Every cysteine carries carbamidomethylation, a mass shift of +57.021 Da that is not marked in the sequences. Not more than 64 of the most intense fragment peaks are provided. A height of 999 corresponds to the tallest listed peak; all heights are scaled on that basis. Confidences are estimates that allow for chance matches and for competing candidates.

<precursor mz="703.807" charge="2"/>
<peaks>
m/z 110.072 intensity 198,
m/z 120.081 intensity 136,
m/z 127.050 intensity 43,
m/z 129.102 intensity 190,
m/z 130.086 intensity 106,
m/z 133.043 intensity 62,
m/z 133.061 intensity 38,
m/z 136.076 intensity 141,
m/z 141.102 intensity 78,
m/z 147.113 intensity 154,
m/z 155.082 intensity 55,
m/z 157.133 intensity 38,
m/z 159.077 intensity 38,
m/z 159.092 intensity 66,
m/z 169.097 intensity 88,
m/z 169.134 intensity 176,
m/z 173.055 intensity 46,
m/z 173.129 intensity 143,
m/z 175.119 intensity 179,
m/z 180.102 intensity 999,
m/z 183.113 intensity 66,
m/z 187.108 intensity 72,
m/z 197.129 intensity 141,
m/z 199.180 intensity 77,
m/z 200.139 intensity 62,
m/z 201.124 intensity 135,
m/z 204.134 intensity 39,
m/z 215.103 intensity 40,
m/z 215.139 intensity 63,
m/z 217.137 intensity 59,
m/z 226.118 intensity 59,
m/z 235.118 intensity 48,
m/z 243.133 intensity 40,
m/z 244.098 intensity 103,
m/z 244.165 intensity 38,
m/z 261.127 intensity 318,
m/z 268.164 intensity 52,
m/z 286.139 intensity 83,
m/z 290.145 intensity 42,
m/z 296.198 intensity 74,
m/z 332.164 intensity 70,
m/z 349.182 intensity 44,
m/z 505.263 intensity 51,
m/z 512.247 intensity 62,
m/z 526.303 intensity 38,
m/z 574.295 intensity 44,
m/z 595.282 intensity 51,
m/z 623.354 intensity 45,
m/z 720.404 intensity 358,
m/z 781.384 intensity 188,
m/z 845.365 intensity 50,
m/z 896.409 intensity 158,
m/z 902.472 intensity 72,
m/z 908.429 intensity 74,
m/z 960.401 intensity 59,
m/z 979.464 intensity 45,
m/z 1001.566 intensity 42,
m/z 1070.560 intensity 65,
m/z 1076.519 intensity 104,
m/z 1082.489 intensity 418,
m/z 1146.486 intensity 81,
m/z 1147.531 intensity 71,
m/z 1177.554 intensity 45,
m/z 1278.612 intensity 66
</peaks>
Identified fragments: 175.119 is y1; 349.182 is y3; 512.247 is y4; 960.401 is y8; 1146.486 is y9; 261.127 is b2; 595.282 is y5-CH4SO; 781.384 is y7-CH4SO; 896.409 is y8-CH4SO; 1082.489 is y9-CH4SO; 197.129 is b2-CH4SO; 136.076 is immonium Y; 159.092 is immonium W
ID: LM[+15.9949]WDSVM[+15.9949]YSSR
ID confidence: strong, 90%
Next best: none in contention
Modified residues: oxidation on M2 and oxidation on M7
Formula: C60H91N15O20S2
Intensity explained: 28%
Residues whose order the peaks leave open: L1-M2, D4-M7

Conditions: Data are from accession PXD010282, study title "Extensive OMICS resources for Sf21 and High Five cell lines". Organisms in this study: Spodoptera frugiperda and Trichoplusia ni. The sample: strain: Sf21; material: cells; extract: tryptic peptides, high pH reversed-phase prefractionated; method: MaxQuant Andromeda peak list, HCD FTMS. The sample was digested using trypsin. Peaks come from MaxQuant's processed lists, in which most multiply charged fragments are given as 1+.